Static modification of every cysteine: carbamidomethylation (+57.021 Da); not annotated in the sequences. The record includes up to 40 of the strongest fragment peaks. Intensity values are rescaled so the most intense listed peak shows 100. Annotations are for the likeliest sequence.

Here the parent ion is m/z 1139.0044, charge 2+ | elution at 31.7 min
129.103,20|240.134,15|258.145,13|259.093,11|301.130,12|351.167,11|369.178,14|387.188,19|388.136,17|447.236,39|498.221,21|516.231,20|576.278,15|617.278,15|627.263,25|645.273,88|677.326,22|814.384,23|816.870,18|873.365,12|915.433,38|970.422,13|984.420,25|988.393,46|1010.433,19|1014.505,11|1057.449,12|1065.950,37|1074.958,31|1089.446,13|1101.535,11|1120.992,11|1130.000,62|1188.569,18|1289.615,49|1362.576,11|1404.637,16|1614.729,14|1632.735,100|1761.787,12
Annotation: [(447.236, "y3 +HYK"), (576.278, "y4 +E"), (677.326, "y5 +T"), (814.384, "y6 +H"), (915.433, "y7 +T"), (1014.505, "y8 +V"), (1101.535, "y9 +S"), (1188.569, "y10 +S"), (1289.615, "y11 +T"), (1404.637, "y12 +D"), (1632.735, "y14 +PM"), (816.870, "y14++"), (1761.787, "y15 +E"), (1010.433, "y17++ +EE"), (1074.958, "y18++ +E"), (258.145, "b2 +KE"), (387.188, "b3 +E"), (516.231, "b4 +E"), (645.273, "b5 +E"), (873.365, "b7 +PM"), (988.393, "b8 +D"), (1089.446, "b9 +T"), (1362.576, "b12 +SSV"), (984.420, "b17++"), (1065.950, "b18++ +Y"), (129.103, "y1-H2O"), (1614.729, "y14-H2O"), (240.134, "b2-H2O"), (369.178, "b3-H2O"), (498.221, "b4-H2O"), (627.263, "b5-H2O"), (617.278, "a5"), (1130.000, "prec-H2O++"), (259.093, "EE internal"), (301.130, "HY internal"), (388.136, "EEE internal")]
Match: KEEEEPMDTSSVTHTEHYK
Match confidence: 99%
Molecular formula: C95H145N25O38S | Backbone bonds with an ion: 17 of 18 | Protein match: Heterogeneous nuclear ribonucleoprotein R (HNRNPR, O43390) | Neutral mass: 2275.994 Da

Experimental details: Taxon: Homo sapiens. Experimental condition: material: bladder tissue; method: LC-MS/MS, Q Exactive HF. Fragmented using HCD.